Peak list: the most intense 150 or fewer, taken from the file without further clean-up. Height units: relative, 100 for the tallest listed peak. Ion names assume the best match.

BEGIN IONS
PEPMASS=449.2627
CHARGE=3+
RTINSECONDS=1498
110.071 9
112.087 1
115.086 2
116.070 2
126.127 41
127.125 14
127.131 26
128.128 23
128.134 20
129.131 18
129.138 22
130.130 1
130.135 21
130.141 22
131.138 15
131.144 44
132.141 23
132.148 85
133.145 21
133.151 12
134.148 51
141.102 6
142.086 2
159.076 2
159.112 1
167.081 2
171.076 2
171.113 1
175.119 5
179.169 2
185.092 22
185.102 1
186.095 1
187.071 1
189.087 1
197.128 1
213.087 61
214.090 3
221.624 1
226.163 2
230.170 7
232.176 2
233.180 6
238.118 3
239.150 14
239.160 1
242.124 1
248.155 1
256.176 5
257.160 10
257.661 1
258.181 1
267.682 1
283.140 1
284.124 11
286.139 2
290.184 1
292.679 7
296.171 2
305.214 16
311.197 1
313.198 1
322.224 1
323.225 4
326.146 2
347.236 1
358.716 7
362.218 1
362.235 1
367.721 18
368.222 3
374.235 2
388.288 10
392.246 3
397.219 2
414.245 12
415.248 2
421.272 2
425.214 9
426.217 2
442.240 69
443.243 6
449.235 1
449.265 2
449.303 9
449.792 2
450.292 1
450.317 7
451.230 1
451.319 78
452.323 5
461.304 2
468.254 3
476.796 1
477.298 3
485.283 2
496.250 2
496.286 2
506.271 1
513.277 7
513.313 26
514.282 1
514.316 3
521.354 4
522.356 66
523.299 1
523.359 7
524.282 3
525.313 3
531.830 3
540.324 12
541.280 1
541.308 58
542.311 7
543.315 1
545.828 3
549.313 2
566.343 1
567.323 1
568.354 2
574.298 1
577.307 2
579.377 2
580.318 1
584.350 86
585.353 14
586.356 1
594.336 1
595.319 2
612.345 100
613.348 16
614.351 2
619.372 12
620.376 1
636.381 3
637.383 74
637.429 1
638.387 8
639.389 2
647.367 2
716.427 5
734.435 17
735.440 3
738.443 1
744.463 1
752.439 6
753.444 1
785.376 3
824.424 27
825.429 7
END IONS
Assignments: y1 = 451.319, y1^2+ = 226.163, y2 = 522.356, y3 = 637.383, y4 = 734.435, y4^2+ = 367.721, b2 = 256.176, b3 = 313.198, b4 = 442.240, b4^2+ = 221.624, b5 = 541.308, b6 = 612.345, b8 = 824.424, y3-18 = 619.372, y4-18 = 716.427, y4-18^2+ = 358.716, b2-17 = 239.150, b3-17 = 296.171, b4-17 = 425.214, b5-18 = 523.299, b5-17 = 524.282, b6-18 = 594.336, b6-17 = 595.319, a4 = 414.245, a5 = 513.313, a6 = 584.350, prec^3+ = 449.265, int(GE-28) = 159.076, int(VA) = 171.113, int(PD-28) = 185.092, int(GE) = 187.071, int(PD) = 213.087, int(APD) = 284.124, int(GEV) = 286.139, Imm-R-17 = 112.087, cleaved tag = 305.214, tag reporter = 126.127, tag reporter = 127.125, tag reporter = 127.131, tag reporter = 128.128, tag reporter = 128.134, tag reporter = 129.131, tag reporter = 129.138, tag reporter = 130.130, tag reporter = 130.135, tag reporter = 130.141, tag reporter = 131.138, tag reporter = 131.144, tag reporter = 132.141, tag reporter = 132.148, tag reporter = 133.145, tag reporter = 133.151, tag reporter = 134.148, int(PD-28) M+1 = 186.095, int(PD) M+1 = 214.090, y4^2+ M+1 = 368.222, a4 M+1 = 415.248, b4-17 M+1 = 426.217, b4 M+1 = 443.243, y1 M+1 = 452.323, a5 M+1 = 514.316, y2 M+1 = 523.359, b5 M+1 = 542.311, b5 M+2 = 543.315, a6 M+1 = 585.353, a6 M+2 = 586.356, b6 M+1 = 613.348, b6 M+2 = 614.351, y3-18 M+1 = 620.376, y3 M+1 = 638.387, y3 M+2 = 639.389, y4 M+1 = 735.440, b8 M+1 = 825.429
Match: VRGEVAPDAK[+304.2071]
How sure: high, 99%
Close rivals: none in contention
Modified residues: a TMTpro tag on K10; Formula: C52[13C]7H101N15[15N]2O18; Error: -1.7 ppm; Backbone bonds with an ion: 8 of 9; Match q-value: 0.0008; Protein match: Galectin-1 (LGALS1, P09382); Protein positions: 20-29; Neutral mass: 1344.766 Da; Order not shown by the fragments: V1-R2

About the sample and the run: Sample: Homo sapiens. Enzyme used for proteolysis: trypsin. Instrument and fragmentation method: Orbitrap Exploris 480, HCD.